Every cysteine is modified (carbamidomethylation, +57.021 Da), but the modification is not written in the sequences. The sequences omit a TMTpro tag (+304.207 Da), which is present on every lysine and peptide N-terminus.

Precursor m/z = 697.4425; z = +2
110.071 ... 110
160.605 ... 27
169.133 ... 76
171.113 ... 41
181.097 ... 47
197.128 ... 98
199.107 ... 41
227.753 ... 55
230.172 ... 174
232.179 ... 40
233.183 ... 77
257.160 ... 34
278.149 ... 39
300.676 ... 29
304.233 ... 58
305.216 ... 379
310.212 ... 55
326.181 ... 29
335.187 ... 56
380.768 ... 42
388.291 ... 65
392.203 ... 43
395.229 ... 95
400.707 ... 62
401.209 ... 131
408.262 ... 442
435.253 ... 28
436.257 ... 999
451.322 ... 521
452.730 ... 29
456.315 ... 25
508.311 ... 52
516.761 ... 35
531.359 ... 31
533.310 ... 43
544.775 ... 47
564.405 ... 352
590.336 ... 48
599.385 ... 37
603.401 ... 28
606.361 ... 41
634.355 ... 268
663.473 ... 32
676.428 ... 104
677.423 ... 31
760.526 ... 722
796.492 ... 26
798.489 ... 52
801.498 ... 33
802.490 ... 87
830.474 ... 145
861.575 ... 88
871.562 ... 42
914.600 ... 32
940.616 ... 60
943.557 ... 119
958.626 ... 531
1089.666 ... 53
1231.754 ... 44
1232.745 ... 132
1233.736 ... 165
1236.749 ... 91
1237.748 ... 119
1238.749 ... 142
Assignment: MPTPVIK
Reliability: 99%
Not ruled out: none
Elemental formula: C52[13C]14H114N10[15N]4O15S
Theoretical neutral mass: 1392.8660 Da
Matched intensity: 68%
Bond coverage: 6 of 6
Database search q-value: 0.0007
Protein match: Fumarate hydratase, mitochondrial (FH, P07954)
Protein positions: 88-94
Species: Homo sapiens
Order not fixed by the main ion series: none
Annotated peaks:
y1	451.322
y2	564.405
y3	663.473
y4	760.526
y4 2+	380.768
y5	861.575
y6	958.626
b1	436.257
b2	533.310
b3	634.355
b5	830.474
b6	943.557
y6-H2O	940.616
a1	408.262
a3	606.361
internal PV-CO	169.133
internal PT-CO	171.113
internal PT-H2O	181.097
internal PV	197.128
internal PT	199.107
internal PVI	310.212
internal PTPV	395.229
internal PTPVI	508.311
cleaved tag	305.216

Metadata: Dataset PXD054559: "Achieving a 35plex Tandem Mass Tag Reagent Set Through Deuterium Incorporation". Organism: Homo sapiens. Experimental condition: material: cells. Proteolysis: trypsin. The spectra were recorded with HCD fragmentation.